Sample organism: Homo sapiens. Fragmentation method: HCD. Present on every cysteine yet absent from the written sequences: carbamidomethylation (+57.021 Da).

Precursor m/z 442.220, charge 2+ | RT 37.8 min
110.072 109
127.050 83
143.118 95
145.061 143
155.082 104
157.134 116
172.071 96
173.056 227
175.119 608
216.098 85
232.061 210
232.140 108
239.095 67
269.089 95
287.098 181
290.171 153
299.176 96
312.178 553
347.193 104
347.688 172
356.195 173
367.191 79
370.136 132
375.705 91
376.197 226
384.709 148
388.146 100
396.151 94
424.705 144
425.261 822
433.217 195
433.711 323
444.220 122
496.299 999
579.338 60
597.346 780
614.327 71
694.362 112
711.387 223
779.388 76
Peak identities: {"H immonium": 110.072, "a2": 145.061, "int. GN": 172.071, "b2": 173.056, "y1": 175.119, "int. NT": 216.098, "b3-H2O": 269.089, "b3": 287.098, "y5-H2O²⁺": 290.171, "y5²⁺": 299.176, "y2": 312.178, "y6-H2O²⁺": 347.193, "y6-NH3²⁺": 347.688, "y6²⁺": 356.195, "b4-H2O": 370.136, "y7-H2O²⁺": 375.705, "y7-NH3²⁺": 376.197, "y7²⁺": 384.709, "b4": 388.146, "y3": 425.261, "precursor-H2O²⁺": 433.217, "precursor-NH3²⁺": 433.711, "y4": 496.299, "y5-H2O": 579.338, "y5": 597.346, "y6-NH3": 694.362, "y6": 711.387}
Best match: DGNTALHR (high)
Modifications: none
Elemental formula: C35H58N14O13
Monoisotopic mass: 882.4308 Da
Protein: Calcium/calmodulin-dependent protein kinase type 1G (CAMK1G, Q96NX5)
Precursor neutral mass: 882.425 Da
Residues the ladder does not order: none